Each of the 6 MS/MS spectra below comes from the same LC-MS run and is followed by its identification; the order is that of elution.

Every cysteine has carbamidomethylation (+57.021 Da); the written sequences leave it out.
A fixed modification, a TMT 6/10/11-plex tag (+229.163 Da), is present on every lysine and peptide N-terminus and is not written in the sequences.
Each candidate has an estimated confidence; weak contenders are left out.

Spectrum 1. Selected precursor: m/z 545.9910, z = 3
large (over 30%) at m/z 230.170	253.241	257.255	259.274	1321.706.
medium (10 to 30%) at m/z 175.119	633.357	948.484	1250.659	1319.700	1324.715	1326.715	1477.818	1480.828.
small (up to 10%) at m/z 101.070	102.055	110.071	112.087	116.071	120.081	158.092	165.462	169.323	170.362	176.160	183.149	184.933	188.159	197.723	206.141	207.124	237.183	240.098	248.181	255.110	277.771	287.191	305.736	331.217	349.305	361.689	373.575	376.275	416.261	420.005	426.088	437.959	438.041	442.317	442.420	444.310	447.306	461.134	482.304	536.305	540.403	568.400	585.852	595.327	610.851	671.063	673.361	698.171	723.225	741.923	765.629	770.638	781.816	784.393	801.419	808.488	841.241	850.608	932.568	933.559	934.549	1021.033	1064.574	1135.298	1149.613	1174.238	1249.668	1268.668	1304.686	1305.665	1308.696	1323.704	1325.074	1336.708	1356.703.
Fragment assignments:
imm Q: 101.070
imm E: 102.055
imm R-NH3: 112.087
imm F: 120.081
y1-NH3: 158.092
y1: 175.119
intact tag: 230.170
b1: 331.217
y3: 416.261
b4 2+: 482.304
b6 2+: 610.851
y5: 673.361
y6-NH3: 784.393
y6: 801.419
y7: 948.484
Peptide matches:
* TKFQQEQLR | 0.90
Modifications: only the fixed ones
Calculated mass: 1634.9510 Da

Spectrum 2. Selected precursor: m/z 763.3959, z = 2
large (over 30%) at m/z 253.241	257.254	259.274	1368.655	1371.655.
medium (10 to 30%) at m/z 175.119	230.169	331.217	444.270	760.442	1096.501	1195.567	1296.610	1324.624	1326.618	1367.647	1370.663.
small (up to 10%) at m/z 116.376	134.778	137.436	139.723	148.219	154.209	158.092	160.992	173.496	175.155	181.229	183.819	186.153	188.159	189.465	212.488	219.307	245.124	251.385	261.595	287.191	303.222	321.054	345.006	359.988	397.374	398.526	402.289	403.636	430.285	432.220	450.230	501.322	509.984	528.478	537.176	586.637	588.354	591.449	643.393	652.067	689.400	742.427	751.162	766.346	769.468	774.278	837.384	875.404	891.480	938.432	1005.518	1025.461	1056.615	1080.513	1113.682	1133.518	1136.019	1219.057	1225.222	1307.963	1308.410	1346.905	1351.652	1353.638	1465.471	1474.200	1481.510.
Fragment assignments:
y1-NH3: 158.092
y1: 175.119
intact tag: 230.169
y2-NH3: 245.124
a1: 303.222
b1: 331.217
a2: 402.289
b2: 430.285
y4-H2O: 432.220
y4: 450.230
b3: 501.322
b4: 588.354
b5: 689.400
b6-H2O: 742.427
b6: 760.442
y7: 766.346
y8: 837.384
b7: 891.480
y9: 938.432
b8: 1005.518
y10: 1025.461
y11: 1096.501
y12: 1195.567
b12: 1351.652
Peptide matches:
* TVASTAMNATSSR | 0.99
Modifications: only the fixed ones
Calculated mass: 1524.7769 Da

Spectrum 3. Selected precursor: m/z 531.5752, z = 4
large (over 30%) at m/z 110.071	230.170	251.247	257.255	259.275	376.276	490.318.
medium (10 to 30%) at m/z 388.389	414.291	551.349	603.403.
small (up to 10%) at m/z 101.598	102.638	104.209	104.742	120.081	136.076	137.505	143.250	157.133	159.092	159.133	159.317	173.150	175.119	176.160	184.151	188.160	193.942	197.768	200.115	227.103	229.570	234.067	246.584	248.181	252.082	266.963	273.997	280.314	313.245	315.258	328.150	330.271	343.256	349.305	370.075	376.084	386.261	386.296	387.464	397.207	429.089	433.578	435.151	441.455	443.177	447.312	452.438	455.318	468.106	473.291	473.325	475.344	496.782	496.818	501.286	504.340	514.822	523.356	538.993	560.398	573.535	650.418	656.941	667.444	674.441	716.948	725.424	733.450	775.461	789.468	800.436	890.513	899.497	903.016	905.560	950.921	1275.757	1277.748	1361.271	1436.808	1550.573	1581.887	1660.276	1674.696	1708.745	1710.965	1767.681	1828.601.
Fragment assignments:
imm H: 110.071
intact tag: 230.170
a1: 315.258
internal PET: 328.150
b1: 343.256
y1: 376.276
a2: 386.296
b2: 414.291
internal PETD: 443.177
y2-NH3: 473.291
y2: 490.318
b5 2+: 504.340
a3: 523.356
b3: 551.349
y3: 603.403
b4: 650.418
y4: 674.441
b9 2+: 725.424
y5: 789.468
y6: 890.513
Peptide matches:
* LAHVKPETDAINK | 0.99
Modifications: only the fixed ones
Calculated mass: 2122.2719 Da

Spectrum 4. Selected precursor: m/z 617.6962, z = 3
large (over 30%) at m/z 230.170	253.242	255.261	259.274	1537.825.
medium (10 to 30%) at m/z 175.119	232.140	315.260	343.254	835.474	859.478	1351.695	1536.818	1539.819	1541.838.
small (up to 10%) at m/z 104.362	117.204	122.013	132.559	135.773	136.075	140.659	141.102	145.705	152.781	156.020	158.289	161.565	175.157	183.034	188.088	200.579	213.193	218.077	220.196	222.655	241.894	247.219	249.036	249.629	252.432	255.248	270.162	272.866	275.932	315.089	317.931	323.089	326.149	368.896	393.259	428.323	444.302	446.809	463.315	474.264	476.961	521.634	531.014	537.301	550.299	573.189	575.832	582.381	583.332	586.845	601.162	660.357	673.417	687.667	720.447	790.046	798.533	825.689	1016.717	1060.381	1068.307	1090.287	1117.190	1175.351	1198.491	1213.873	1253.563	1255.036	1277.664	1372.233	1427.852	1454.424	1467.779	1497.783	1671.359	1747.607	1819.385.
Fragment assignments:
imm Y: 136.075
y1: 175.119
intact tag: 230.170
y2: 232.140
a1: 315.260
b1: 343.254
b2: 444.302
y4: 474.264
b4: 720.447
b5: 835.474
y9-NH3: 1277.664
Peptide matches:
* ITLYDKANLEGR | 0.90
Modifications: only the fixed ones
Calculated mass: 1850.0667 Da

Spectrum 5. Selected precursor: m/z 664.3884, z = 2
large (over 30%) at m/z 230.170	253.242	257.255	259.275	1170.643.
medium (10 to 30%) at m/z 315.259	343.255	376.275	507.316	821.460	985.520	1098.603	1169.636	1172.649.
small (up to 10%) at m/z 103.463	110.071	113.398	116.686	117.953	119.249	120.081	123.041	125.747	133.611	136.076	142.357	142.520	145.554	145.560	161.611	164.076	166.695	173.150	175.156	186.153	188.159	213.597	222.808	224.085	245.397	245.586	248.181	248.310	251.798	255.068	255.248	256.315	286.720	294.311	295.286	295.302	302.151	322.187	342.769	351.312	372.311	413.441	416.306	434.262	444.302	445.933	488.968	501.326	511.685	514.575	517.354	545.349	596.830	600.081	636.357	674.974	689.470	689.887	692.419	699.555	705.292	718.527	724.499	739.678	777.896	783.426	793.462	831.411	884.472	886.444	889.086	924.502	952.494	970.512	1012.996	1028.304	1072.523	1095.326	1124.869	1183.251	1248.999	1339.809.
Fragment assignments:
imm F: 120.081
intact tag: 230.170
a1: 315.259
b1: 343.255
y1: 376.275
a2: 416.306
b2: 444.302
y2: 507.316
a3: 517.354
b3: 545.349
y3: 636.357
b4: 692.419
y4: 783.426
a5: 793.462
b5: 821.460
y5: 884.472
a6: 924.502
b6: 952.494
y6: 985.520
Peptide matches:
* LTTFEMK | 0.99
Modifications: only the fixed ones
Calculated mass: 1326.7623 Da

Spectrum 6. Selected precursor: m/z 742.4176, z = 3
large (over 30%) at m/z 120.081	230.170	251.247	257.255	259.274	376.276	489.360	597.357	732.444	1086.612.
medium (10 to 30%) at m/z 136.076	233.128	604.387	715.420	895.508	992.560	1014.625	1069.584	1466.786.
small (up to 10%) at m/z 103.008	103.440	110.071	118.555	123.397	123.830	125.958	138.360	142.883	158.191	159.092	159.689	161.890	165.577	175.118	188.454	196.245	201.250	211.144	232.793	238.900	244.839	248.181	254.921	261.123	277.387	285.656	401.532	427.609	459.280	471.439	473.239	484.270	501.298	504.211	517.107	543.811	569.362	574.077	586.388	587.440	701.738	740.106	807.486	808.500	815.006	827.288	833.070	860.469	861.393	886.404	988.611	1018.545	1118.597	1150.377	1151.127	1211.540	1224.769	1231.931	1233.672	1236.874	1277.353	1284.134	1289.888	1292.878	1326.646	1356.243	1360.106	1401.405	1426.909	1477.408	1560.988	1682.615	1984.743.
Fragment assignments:
imm F: 120.081
imm Y: 136.076
internal IP: 211.144
intact tag: 230.170
internal PY-CO: 233.128
internal PY: 261.123
y1: 376.276
internal PLFD: 473.239
b2-NH3: 484.270
y2: 489.360
b2: 501.298
internal PYQD: 504.211
b7 2+: 543.811
a3: 586.388
b3-NH3: 597.357
y3: 604.387
y4-NH3: 715.420
y4: 732.444
b5-NH3: 807.486
y5: 895.508
y6: 992.560
b7-NH3: 1069.584
b7: 1086.612
b8: 1233.672
Peptide matches:
* DRIPLFDFPYQDLK | 0.99
Modifications: only the fixed ones
Calculated mass: 2224.2298 Da

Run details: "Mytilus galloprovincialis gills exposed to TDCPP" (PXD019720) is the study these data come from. The sample is from Mytilus galloprovincialis. Conditions of this sample: run type: fraction series; material: gills; mixed conditions: control, solvent control (acetone) and TDCPP 10 µg/L at 7 and 28 days; extract: high pH reversed-phase peptide fraction; fraction: fraction 6. The proteins underwent trypsin digestion. The experiment used LTQ Orbitrap Elite as its mass spectrometer.